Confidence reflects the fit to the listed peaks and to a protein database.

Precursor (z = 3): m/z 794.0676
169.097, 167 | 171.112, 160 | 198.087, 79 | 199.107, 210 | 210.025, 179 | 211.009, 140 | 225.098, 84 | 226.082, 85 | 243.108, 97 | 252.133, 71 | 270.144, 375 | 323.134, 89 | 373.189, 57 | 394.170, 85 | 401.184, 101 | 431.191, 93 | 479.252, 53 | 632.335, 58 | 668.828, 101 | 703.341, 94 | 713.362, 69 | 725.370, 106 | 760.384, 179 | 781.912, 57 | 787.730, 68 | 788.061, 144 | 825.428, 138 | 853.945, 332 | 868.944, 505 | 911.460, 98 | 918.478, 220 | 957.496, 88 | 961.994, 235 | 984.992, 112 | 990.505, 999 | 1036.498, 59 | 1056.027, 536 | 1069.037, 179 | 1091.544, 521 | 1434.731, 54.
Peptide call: unknown

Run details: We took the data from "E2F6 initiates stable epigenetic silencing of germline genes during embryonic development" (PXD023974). The sample was obtained from Mus musculus. Sample details: strain: E14TG2a embryonic stem cells; material: nuclear extract; genotype: 3xHA-E2F6 expressing; treatment: anti-HA immunoprecipitation. Instrument | Q Exactive Plus.